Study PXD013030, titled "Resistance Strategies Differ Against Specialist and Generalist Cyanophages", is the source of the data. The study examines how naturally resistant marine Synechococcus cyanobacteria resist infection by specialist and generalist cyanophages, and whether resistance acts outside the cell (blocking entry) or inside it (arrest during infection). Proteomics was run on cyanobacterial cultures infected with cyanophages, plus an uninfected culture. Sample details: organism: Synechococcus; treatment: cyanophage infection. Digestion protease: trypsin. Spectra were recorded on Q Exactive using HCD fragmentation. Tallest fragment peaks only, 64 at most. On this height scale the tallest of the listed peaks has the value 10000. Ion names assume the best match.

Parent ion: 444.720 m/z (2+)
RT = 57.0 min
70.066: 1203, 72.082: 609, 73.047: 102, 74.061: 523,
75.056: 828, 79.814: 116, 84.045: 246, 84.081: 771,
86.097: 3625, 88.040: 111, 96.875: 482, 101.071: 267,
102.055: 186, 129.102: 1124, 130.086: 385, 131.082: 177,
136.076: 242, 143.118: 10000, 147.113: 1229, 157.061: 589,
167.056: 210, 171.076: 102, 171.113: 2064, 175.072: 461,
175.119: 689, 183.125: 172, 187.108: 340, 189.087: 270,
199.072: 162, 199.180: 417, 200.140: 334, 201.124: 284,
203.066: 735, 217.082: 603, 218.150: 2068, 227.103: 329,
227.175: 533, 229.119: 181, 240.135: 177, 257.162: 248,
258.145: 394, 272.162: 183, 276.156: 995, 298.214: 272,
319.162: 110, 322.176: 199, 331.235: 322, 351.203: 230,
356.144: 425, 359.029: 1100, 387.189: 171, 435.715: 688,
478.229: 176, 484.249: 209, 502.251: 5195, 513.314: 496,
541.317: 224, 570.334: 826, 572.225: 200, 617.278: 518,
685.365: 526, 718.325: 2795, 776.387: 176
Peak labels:
y1 147.113
y2 276.156
y4 502.251
y5 617.278
y6 718.325
b2 171.113
b3 272.162
b4 387.189
y1-H2O 129.102
y1-NH3 130.086
y2-H2O 258.145
a2 143.118
parent-H2O 2+ 435.715
TD-CO internal 189.087
TD-H2O internal 199.072
TD internal 217.082
PE internal 227.103
PEE internal 356.144
Imm-P 70.066
Imm-T 74.061
Imm-E-H2O 84.045
Imm-K-NH3 84.081
Imm-L/I 86.097
Imm-D 88.040
Imm-E 102.055
Top hit: GITDPEEK, probability 99%
Molecular formula: C37H61N9O16
Monoisotopic mass: 887.4236 Da
Matched intensity: 69%
Measured neutral mass: 887.425 Da
Order taken from the database: G1-I2, P5-E6